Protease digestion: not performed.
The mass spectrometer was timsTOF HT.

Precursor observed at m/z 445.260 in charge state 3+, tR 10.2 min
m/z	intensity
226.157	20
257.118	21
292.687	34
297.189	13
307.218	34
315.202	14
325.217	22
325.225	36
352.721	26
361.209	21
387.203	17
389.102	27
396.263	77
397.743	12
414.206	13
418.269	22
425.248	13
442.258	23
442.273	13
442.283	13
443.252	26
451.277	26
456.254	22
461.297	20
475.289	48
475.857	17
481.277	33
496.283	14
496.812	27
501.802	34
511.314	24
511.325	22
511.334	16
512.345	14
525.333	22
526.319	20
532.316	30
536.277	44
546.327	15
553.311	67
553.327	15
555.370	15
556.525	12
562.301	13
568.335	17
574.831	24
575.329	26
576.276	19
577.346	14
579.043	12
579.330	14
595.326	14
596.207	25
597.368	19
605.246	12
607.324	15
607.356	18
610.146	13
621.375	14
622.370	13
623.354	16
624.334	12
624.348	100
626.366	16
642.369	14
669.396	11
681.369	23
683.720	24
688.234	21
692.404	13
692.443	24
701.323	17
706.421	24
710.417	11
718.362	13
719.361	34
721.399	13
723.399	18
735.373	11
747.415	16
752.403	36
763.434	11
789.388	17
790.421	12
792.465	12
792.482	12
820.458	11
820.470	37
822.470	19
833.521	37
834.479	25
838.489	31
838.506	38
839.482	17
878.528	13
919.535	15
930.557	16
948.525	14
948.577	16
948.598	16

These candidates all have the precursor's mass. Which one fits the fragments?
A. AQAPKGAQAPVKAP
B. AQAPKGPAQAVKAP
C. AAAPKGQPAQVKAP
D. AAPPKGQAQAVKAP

A - AQAPKGAQAPVKAP.

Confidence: 99%
Labelled peaks: 315.202 y3 | 511.325 y5 | 710.417 y7 | 838.489 y9 | 532.316 y11++ | 496.283 b5 | 553.311 b6 | 624.348 b7 | 752.403 b8 | 396.263 y4-H2O | 623.354 y13-NH3++ | 536.277 b6-NH3 | 607.324 b7-NH3 | 735.373 b8-NH3